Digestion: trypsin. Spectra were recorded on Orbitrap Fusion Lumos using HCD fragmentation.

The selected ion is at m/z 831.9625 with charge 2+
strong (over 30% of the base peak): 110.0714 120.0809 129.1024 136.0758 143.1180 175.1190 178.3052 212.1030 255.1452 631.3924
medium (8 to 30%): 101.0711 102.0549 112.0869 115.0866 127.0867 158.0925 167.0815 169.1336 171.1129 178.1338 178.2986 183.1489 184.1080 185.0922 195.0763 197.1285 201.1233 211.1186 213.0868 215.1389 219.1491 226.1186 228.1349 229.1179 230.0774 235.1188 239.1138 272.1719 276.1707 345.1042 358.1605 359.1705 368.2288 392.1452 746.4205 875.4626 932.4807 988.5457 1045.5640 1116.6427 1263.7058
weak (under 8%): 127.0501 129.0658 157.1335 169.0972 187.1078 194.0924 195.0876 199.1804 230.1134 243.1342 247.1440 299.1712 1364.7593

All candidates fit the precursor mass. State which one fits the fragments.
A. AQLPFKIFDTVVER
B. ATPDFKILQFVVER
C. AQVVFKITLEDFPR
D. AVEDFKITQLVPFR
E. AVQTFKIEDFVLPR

Choice E, AVQTFKIEDFVLPR. Matching the b and y ions to the spectrum gives 1 for A, 1 for B, 4 for C, 3 for D and 11 for E.

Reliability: 0.99
What each peak is: imm(Q) = 101.0711, imm(E) = 102.0549, imm(R-NH3) = 112.0869, imm(F) = 120.0809, a(2) = 143.1180, y(1)-NH3 = 158.0925, b(2) = 171.1129, y(1) = 175.1190, y(2)-NH3 = 255.1452, y(2) = 272.1719, b(3) = 299.1712, internal IED = 358.1605, y(3)-NH3 = 368.2288, internal EDF = 392.1452, y(5) = 631.3924, y(6) = 746.4205, y(7) = 875.4626, y(8) = 988.5457, y(9) = 1116.6427, y(10) = 1263.7058, y(11) = 1364.7593